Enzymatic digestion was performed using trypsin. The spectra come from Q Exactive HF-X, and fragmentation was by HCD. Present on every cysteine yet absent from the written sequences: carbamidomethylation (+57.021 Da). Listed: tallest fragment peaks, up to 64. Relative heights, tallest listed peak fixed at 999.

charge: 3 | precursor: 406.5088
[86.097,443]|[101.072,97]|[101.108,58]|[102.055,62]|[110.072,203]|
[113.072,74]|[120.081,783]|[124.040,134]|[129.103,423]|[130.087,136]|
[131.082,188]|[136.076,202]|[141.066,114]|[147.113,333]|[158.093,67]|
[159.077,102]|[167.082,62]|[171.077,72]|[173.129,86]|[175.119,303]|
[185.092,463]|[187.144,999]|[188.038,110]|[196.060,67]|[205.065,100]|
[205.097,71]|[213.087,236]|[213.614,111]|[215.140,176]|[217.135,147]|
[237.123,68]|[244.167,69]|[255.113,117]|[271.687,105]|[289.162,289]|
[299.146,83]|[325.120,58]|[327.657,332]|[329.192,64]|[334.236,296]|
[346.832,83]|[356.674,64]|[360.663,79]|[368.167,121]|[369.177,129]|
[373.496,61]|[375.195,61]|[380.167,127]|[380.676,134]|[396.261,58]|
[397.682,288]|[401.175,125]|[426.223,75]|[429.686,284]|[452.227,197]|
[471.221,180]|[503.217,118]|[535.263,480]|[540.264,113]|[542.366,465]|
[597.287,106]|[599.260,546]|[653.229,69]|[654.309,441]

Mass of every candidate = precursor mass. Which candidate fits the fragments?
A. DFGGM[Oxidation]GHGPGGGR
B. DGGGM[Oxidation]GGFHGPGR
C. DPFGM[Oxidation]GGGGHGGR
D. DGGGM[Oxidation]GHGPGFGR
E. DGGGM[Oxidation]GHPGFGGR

C = DPFGM[Oxidation]GGGGHGGR. The b and y ions that match come to 2 for A, 2 for B, 13 for C, 1 for D and 2 for E.

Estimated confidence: 0.99
Fragment annotation:
120.081 → immonium F
185.092 → a2
654.309 → y8
327.657 → y8²⁺
175.119 → y1
289.162 → y3
429.686 → y10²⁺
213.087 → b2
110.072 → immonium H
471.221 → y11-CH4SO²⁺
369.177 → y9-CH4SO²⁺
401.175 → y9²⁺
368.167 → y12³⁺
503.217 → y11²⁺
540.264 → y6
213.614 → y4²⁺
597.287 → y7
299.146 → y7²⁺
426.223 → y4
158.093 → y1-NH3